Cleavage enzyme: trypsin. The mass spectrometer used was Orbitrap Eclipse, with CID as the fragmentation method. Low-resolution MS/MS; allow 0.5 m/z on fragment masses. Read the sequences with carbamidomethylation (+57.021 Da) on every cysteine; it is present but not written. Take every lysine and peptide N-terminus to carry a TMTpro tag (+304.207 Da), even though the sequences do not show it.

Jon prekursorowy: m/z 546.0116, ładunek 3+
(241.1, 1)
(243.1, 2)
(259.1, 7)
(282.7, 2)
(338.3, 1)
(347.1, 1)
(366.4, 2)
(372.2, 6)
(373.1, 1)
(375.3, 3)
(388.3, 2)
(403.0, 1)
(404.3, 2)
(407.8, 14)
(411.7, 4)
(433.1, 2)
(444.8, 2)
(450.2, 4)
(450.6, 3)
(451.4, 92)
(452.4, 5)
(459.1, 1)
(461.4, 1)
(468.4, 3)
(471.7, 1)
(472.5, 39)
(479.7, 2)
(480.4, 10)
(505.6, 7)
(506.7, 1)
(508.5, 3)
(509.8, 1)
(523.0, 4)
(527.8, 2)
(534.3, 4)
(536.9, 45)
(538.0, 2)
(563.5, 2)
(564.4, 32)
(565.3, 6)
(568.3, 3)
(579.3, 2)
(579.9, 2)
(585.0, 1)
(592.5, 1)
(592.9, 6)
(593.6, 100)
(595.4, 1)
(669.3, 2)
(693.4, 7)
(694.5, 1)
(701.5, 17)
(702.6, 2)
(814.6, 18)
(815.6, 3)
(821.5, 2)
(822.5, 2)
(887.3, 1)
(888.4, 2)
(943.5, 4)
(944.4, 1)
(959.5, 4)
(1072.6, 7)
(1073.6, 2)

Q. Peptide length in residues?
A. 9 amino acid residues.

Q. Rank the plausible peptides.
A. VTPVLEEIK
Confidence: 0.99
Other candidates: none

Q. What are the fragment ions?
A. {"y1+ +K": 451.4, "y2+ +I": 564.4, "y3+ +E": 693.4, "y4++ +E": 411.7, "y5++ +L": 468.4, "b4+": 701.5, "b5+ +L": 814.6, "b5++": 407.8, "b6+ +E": 943.5, "b6++": 472.5, "b7+ +E": 1072.6, "b7++": 536.9, "b8++ +I": 593.6, "y1+ 13C": 452.4, "y2+ 13C": 565.3, "y3+ 13C": 694.5, "b4+ 13C": 702.6, "b5+ 13C": 815.6, "b6+ 13C": 944.4, "b7+ 13C": 1073.6}

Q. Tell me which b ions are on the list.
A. b4, b5, b6, b7 and b8.

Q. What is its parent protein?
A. Prominin-1 (Prom1, O54990), residues 250 to 258.